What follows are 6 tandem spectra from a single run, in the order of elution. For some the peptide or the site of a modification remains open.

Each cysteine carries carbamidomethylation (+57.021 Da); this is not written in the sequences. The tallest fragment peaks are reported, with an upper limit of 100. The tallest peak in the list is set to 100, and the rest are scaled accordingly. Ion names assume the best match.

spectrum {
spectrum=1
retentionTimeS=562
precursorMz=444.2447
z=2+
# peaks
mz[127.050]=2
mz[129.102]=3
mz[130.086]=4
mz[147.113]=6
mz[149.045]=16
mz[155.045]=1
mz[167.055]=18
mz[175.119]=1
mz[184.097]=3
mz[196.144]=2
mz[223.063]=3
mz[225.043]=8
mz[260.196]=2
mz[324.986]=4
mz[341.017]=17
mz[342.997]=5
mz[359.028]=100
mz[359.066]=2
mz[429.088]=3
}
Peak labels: 147.113 is y1 | 260.196 is y2 | 129.102 is y1-H2O | 130.086 is y1-NH3 | 155.045 is b2-NH3
Plausible peptides:
- GNDK[+100.0160]LIK (40%)
- none of these (60%)

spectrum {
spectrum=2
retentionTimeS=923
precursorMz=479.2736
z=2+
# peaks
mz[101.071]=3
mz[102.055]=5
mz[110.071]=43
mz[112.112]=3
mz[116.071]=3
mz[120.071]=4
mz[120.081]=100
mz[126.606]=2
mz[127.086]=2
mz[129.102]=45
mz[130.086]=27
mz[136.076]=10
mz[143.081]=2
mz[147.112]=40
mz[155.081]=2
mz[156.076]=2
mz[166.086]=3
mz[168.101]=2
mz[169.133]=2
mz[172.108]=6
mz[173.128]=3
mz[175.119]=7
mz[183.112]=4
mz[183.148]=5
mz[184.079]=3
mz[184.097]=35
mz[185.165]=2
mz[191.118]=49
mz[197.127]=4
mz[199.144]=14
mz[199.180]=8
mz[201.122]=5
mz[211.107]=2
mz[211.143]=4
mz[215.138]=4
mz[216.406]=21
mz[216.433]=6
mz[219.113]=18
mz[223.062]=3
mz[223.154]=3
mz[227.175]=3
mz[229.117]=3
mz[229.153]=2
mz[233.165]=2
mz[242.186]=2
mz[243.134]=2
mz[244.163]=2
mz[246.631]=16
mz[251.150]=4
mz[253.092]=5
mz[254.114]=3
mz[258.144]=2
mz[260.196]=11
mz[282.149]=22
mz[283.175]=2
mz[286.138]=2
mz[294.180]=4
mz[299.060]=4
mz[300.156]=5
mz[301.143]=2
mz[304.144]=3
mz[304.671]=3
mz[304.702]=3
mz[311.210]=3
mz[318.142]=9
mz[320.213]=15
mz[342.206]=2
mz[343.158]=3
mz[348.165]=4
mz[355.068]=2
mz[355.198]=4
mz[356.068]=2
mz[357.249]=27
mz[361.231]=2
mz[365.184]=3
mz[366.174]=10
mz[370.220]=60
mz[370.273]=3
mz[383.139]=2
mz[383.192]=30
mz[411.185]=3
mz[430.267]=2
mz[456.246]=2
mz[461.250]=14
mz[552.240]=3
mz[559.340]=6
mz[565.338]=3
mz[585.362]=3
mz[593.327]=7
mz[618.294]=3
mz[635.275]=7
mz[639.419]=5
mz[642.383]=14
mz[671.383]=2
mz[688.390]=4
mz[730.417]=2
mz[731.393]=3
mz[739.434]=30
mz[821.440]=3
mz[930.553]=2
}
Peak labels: 147.112 is y1 | 260.196 is y2 | 357.249 is y3 | 585.362 is y4 | 642.383 is y5 | 739.434 is y6 | 370.220 is y6(2+) | 219.113 is b2 | 129.102 is y1-H2O | 130.086 is y1-NH3 | 242.186 is y2-H2O | 191.118 is a2 | 127.086 is int(PG-CO) | 155.081 is int(PG) | 183.148 is int(PL-CO) | 211.143 is int(PL) | 258.144 is int(GK[+100.0160]-CO) | 286.138 is int(GK[+100.0160]) | 383.192 is int(PGK[+100.0160]) | 593.327 is int(PGK[+100.0160]PL) | 120.081 is immonium F
Plausible peptides:
- FAPGK[+100.0160]PLK (90%)
Molecular formula: C46H72N10O12
Calculated mass: 956.5331 Da
Protein match: Aconitate hydratase, mitochondrial (Aco2, Q99KI0)
Residues: 732-739
Organism: Mus musculus

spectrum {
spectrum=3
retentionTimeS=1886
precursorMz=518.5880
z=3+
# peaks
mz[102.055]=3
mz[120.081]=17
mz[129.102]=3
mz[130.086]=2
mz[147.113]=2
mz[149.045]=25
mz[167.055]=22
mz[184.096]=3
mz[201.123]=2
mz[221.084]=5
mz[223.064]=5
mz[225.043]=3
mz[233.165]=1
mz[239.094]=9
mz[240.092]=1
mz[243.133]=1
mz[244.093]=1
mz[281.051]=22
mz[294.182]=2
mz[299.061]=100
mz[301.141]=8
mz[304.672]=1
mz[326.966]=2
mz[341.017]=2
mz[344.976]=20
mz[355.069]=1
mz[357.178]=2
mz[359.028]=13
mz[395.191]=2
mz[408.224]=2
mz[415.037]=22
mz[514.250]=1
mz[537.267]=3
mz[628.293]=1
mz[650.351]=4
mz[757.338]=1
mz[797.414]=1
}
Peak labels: 147.113 is y1 | 294.182 is y2 | 408.224 is y3 | 537.267 is y4 | 650.351 is y5 | 797.414 is y6 | 514.250 is b4 | 628.293 is b5 | 757.338 is b6 | 129.102 is y1-H2O | 130.086 is y1-NH3 | 395.191 is b3-H2O | 102.055 is immonium E | 120.081 is immonium F
Plausible peptides:
- PSK[+100.0160]TNEFLENFK (40%)
- none of these (60%)

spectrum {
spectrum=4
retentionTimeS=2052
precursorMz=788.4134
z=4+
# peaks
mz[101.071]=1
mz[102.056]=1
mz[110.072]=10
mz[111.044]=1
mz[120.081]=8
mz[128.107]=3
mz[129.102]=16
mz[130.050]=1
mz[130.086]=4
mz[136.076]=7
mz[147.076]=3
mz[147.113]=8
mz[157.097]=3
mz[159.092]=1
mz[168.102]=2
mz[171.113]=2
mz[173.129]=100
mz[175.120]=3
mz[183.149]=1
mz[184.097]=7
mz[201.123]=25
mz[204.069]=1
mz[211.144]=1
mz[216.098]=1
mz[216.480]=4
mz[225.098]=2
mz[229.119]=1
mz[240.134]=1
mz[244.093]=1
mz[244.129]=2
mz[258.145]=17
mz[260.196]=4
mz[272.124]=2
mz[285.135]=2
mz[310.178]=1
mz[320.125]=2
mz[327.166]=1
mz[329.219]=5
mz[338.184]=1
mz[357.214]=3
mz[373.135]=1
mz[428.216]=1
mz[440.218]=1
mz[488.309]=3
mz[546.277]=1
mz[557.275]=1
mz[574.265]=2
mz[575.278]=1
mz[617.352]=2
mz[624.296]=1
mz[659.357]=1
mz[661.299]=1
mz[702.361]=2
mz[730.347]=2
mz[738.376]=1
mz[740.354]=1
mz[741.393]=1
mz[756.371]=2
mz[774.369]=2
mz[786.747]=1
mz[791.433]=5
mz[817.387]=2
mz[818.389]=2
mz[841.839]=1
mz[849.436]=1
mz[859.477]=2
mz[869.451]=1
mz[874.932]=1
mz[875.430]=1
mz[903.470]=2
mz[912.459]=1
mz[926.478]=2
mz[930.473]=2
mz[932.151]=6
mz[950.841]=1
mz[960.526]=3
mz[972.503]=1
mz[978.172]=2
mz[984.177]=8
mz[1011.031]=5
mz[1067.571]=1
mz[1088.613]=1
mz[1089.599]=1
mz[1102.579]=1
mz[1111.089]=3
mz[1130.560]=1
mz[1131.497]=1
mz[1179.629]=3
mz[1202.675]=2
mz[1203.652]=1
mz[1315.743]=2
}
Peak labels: 147.113 is y1 | 260.196 is y2 | 488.309 is y3 | 617.352 is y4 | 859.477 is y6 | 960.526 is y7 | 1088.613 is y8 | 1202.675 is y9 | 1315.743 is y10 | 791.433 is y12(2+) | 1011.031 is y16(2+) | 1067.571 is y17(2+) | 1111.089 is y18(2+) | 1179.629 is y19(2+) | 786.747 is y19(3+) | 869.451 is y21(3+) | 932.151 is y23(3+) | 984.177 is y25(3+) | 201.123 is b2 | 258.145 is b3 | 357.214 is b4 | 930.473 is b9 | 129.102 is y1-H2O | 130.086 is y1-NH3 | 1102.579 is y18-NH3(2+) | 240.134 is b3-H2O | 912.459 is b9-H2O | 173.129 is a2 | 329.219 is a4 | 157.097 is int(GV) | 171.113 is int(LG) | 183.149 is int(LP-CO) | 211.144 is int(LP) | 225.098 is int(HS) | 229.119 is int(LN[+0.9840]) | 244.129 is int(GVS) | 285.135 is int(FH) | 338.184 is int(HSL) | 102.056 is immonium E | 110.072 is immonium H | 120.081 is immonium F
Plausible peptides:
- SLGVSTTFHSLPNLN[+0.9840]HELNKTELEK[+100.0160]LK (50%)
- SLGVSTTFHSLPN[+0.9840]LNHELNKTELEK[+100.0160]LK (40%)
Protein match: Lysophospholipase-like protein 1 (Lyplal1, Q3UFF7)
Residues: 197-223
Organism: Mus musculus

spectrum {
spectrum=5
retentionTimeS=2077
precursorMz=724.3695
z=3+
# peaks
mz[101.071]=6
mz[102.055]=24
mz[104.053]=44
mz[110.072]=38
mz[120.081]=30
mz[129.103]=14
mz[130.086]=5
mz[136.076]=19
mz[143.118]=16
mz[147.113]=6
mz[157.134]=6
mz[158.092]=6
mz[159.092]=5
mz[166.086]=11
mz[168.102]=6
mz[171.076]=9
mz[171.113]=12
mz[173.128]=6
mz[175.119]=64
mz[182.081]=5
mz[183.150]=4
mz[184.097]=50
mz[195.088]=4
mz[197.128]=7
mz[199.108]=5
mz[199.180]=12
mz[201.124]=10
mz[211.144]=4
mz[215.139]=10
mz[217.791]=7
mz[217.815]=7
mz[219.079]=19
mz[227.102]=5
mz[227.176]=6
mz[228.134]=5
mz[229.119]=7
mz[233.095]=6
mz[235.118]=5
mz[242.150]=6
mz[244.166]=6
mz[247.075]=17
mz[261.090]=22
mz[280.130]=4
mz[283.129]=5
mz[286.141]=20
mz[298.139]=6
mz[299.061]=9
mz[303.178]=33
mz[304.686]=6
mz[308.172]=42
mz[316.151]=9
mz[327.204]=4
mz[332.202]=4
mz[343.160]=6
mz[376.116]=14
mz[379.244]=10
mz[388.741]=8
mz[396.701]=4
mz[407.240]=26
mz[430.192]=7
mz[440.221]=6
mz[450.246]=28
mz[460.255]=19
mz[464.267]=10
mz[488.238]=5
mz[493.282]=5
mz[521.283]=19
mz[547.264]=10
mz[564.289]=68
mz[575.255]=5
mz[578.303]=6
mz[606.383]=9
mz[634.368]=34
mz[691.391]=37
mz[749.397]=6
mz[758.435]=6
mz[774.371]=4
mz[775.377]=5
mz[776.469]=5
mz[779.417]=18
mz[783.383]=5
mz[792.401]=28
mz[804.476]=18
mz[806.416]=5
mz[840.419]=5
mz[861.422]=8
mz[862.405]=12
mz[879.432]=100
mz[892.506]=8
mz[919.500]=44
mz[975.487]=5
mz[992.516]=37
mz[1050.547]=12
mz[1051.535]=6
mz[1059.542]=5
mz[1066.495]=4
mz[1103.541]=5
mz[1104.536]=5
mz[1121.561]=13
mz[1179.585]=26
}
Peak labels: 175.119 is y1 | 303.178 is y2 | 450.246 is y3 | 564.289 is y4 | 792.401 is y5 | 396.701 is y5(2+) | 879.432 is y6 | 440.221 is y6(2+) | 992.516 is y7 | 1121.561 is y8 | 171.113 is b2 | 308.172 is b3 | 407.240 is b4 | 464.267 is b5 | 521.283 is b6 | 634.368 is b7 | 691.391 is b8 | 804.476 is b9 | 919.500 is b10 | 460.255 is b10(2+) | 1050.547 is b11 | 1179.585 is b12 | 158.092 is y1-NH3 | 547.264 is y4-NH3 | 775.377 is y5-NH3 | 862.405 is y6-NH3 | 975.487 is y7-NH3 | 1103.541 is y8-H2O | 1104.536 is y8-NH3 | 143.118 is a2 | 379.244 is a4 | 173.128 is int(IS-CO) | 195.088 is int(GH) | 201.124 is int(IS) | 219.079 is int(DM-CO) | 228.134 is int(GGI) | 229.119 is int(ID) | 233.095 is int(ME-CO) | 247.075 is int(DM) | 261.090 is int(ME) | 286.141 is int(GID) | 298.139 is int(SK[+100.0160]-H2O) | 316.151 is int(SK[+100.0160]) | 327.204 is int(VGGI) | 343.160 is int(K[+100.0160]N) | 376.116 is int(DME) | 430.192 is int(SK[+100.0160]N) | 101.071 is immonium Q | 102.055 is immonium E | 104.053 is immonium M | 110.072 is immonium H | 120.081 is immonium F
Plausible peptides:
- LGHVGGIGIDMEISK[+100.0160]NFQR (90%)
Molecular formula: C94H151N27O30S
Calculated mass: 2170.0841 Da
Protein match: Dihydrolipoyl dehydrogenase, mitochondrial (Dld, O08749)
Residues: 245-263
Organism: Mus musculus

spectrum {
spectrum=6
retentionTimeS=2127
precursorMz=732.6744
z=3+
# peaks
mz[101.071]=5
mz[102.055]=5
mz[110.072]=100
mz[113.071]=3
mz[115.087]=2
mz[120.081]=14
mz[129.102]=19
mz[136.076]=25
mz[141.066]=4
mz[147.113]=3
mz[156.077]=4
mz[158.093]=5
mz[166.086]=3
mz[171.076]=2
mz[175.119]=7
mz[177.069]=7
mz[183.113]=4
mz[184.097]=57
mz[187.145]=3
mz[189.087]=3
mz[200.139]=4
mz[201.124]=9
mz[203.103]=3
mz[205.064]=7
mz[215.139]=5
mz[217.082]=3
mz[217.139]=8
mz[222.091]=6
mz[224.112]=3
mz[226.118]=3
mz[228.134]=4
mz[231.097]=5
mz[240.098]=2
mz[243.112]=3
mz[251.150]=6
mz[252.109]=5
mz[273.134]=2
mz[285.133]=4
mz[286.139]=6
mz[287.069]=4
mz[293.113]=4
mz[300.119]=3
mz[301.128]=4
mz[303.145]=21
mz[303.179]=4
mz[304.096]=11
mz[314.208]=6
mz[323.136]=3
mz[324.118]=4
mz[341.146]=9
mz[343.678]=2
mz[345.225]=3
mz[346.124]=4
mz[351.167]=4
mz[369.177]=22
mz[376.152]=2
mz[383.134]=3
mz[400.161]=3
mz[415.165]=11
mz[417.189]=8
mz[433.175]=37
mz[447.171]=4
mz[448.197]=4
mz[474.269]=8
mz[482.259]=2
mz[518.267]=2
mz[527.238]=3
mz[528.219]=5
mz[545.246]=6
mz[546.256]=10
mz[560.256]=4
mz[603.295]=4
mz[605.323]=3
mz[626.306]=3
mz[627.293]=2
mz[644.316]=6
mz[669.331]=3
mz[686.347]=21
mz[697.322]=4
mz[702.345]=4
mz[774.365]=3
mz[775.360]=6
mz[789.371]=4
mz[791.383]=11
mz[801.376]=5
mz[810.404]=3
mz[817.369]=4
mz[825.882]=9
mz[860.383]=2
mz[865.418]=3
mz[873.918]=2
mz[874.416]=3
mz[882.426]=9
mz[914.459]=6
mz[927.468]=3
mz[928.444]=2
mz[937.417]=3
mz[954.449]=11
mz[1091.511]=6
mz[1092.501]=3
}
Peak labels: 166.086 is y1 | 303.145 is y2 | 417.189 is y3 | 545.246 is y4 | 644.316 is y5 | 791.383 is y6 | 954.449 is y7 | 1091.511 is y8 | 775.360 is y12(2+) | 825.882 is y13(2+) | 882.426 is y14(2+) | 205.064 is b2 | 433.175 is b3 | 546.256 is b4 | 285.133 is y2-H2O | 400.161 is y3-NH3 | 527.238 is y4-H2O | 528.219 is y4-NH3 | 627.293 is y5-NH3 | 774.365 is y6-NH3 | 937.417 is y7-NH3 | 873.918 is y14-NH3(2+) | 141.066 is b2-CH4SO | 369.177 is b3-CH4SO | 415.165 is b3-H2O | 482.259 is b4-CH4SO | 177.069 is a2 | 518.267 is a4 | 171.076 is int(TS-H2O) | 187.145 is int(IT-CO) | 189.087 is int(TS) | 200.139 is int(VQ-CO) | 215.139 is int(IT) | 217.082 is int(SE) | 224.112 is int(NH-CO) | 228.134 is int(VQ) | 251.150 is int(LH) | 252.109 is int(NH) | 273.134 is int(HY-CO) | 286.139 is int(GK[+100.0160]) | 301.128 is int(HY) | 346.124 is int(SEE) | 447.171 is int(TSEE) | 448.197 is int(HYF) | 101.071 is immonium Q | 102.055 is immonium E | 110.072 is immonium H | 120.081 is immonium F | 136.076 is immonium Y | 874.416 is y14-NH3(2+) isotope
Plausible peptides:
- M[+15.9949]GK[+100.0160]ITSEELHYFVQNHF (90%)
Molecular formula: C99H142N24O31S
Calculated mass: 2194.9994 Da
Protein match: Cytochrome b-c1 complex subunit 2, mitochondrial (Uqcrc2, Q9DB77)
Residues: 197-213
Organism: Mus musculus

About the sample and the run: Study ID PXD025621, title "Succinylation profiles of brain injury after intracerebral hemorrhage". This one is from Mus musculus. Sample details: strain: C57BL/6; material: brain tissue; treatment: sham (saline injection); time: 3 days after surgery; extract: succinyllysine-enriched peptides. Digestion of the proteins employed trypsin. Instrument and fragmentation method: Q Exactive HF, HCD.